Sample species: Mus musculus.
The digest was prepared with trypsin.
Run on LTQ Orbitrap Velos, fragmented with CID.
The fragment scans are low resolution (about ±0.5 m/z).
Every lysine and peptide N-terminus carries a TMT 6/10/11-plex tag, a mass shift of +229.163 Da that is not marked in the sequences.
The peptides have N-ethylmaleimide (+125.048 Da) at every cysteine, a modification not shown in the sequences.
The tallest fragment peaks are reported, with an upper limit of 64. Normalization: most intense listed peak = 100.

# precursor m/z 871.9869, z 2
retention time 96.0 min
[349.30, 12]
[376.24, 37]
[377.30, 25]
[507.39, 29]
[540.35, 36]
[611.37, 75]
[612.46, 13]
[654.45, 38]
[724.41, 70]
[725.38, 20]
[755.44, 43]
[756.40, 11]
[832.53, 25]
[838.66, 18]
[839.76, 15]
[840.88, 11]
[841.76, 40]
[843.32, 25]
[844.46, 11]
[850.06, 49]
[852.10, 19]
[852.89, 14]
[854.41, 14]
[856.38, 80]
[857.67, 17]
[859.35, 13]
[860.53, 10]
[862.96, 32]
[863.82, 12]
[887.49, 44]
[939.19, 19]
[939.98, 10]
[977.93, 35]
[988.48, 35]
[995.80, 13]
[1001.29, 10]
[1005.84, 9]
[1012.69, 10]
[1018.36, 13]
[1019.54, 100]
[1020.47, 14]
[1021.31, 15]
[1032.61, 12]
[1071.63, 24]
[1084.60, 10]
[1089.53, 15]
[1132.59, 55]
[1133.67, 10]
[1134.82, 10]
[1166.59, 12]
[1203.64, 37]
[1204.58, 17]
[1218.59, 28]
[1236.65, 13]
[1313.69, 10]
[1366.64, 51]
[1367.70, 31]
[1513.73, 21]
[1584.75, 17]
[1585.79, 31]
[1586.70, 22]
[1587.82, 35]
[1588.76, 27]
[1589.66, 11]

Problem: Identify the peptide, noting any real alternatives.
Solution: FYALYTTFMK (confidence 0.99)

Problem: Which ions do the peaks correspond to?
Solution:
a1	349.30
y1	376.24
y2	507.39
b2	540.35
b3	611.37
b3 isotope	612.46
y3	654.45
b4	724.41
b4 isotope	725.38
y4	755.44
y4 isotope	756.40
y5	856.38
precursor-H2O(2+)	862.96
b5	887.49
b6	988.48
y6	1019.54
y6 isotope	1020.47
b7-H2O	1071.63
b7	1089.53
y7	1132.59
y7 isotope	1133.67
y8	1203.64
y8 isotope	1204.58
b8-H2O	1218.59
b8	1236.65
y9	1366.64

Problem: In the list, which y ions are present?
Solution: y1, y2, y3, y4, y5, y6, y7, y8 and y9.